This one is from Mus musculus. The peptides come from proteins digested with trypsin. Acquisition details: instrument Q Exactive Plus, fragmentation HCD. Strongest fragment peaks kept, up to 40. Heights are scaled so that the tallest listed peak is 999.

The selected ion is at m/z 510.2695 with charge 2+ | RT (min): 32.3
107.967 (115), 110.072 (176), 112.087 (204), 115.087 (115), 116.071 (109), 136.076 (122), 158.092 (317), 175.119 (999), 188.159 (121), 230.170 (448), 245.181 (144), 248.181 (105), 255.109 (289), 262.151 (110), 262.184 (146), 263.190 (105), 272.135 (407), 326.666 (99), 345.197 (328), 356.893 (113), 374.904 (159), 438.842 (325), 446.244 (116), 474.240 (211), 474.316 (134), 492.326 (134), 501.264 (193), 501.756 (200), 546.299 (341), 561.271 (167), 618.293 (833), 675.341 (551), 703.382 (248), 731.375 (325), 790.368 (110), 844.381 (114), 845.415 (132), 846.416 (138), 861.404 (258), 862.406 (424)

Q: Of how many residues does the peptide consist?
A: Residue count: 7.

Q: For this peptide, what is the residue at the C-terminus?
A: The residue is arginine (R).

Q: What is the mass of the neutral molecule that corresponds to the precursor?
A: Subtract 1.00728 from the m/z and multiply the result by 2: 1018.524 Da.

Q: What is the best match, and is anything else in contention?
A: [TMT6plex]-DESGLNR
How sure: near certain

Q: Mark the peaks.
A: y1 175.119, y5 546.299, y6 675.341, b1 345.197, b2 474.240, b3 561.271, b4 618.293, b5 731.375, b6 845.415, y1-NH3 158.092, y2-NH3 272.135, a2 446.244, a5 703.382, p-H2O++ 501.264, p-NH3++ 501.756, R-NH3 immonium 112.087, whole tag 230.170, b6 13C 846.416